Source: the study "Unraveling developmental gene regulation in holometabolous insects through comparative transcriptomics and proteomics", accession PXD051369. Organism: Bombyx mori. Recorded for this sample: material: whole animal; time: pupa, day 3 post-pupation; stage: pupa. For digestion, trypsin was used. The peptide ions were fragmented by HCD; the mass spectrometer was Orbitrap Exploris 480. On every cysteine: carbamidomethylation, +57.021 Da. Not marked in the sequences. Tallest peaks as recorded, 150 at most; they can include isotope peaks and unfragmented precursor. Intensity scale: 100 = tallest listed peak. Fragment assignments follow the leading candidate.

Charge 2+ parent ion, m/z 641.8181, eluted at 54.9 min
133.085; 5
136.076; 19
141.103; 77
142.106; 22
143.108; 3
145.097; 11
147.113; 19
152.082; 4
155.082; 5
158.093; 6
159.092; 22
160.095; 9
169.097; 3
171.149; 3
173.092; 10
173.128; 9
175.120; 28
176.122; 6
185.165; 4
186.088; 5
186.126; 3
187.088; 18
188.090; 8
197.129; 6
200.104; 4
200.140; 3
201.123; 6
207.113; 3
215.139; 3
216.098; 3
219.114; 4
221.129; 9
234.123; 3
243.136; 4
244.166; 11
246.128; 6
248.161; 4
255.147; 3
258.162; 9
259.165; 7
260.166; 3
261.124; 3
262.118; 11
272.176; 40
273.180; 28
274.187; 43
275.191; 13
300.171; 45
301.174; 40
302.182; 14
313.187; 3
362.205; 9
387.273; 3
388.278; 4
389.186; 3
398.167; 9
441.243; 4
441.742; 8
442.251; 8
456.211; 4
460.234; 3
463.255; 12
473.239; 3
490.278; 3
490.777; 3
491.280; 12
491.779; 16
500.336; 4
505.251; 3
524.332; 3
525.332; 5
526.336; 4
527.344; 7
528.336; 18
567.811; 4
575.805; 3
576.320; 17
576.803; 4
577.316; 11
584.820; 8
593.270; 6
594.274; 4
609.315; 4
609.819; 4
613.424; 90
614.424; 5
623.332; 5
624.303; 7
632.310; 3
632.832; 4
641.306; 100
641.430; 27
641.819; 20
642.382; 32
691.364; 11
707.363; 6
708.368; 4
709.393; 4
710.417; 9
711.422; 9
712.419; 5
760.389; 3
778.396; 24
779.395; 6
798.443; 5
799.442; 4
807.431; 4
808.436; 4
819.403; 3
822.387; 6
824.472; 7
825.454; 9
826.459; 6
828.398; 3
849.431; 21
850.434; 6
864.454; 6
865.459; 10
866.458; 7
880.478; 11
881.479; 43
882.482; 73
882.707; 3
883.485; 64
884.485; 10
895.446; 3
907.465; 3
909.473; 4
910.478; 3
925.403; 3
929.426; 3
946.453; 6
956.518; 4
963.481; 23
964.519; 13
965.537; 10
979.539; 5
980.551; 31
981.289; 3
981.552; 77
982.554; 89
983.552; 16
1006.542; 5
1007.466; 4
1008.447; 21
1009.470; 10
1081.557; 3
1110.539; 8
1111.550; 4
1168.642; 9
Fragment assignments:
| m/z | ion |
|---|---|
| 145.097 | a2 |
| 147.113 | y1 |
| 155.082 | b2-H2O |
| 173.092 | b2 |
| 248.161 | y2 |
| 362.205 | y3 |
| 463.255 | y4 |
| 473.239 | y9-H2O²⁺ |
| 641.819 | precursor²⁺ |
| 691.364 | y6 |
| 760.389 | y7-H2O |
| 778.396 | y7 |
| 779.395 | y7 isotope |
| 849.431 | y8 |
| 850.434 | y8 isotope |
| 946.453 | y9-NH3 |
| 963.481 | y9 |
| 1110.539 | y10 |
| 1111.550 | y10 isotope |
Best candidate: ATFNASDITNTK
Match probability: 0.90
Elemental formula: C54H87N15O21; Mass error: +1.2 ppm; Neutral mass: 1281.622 Da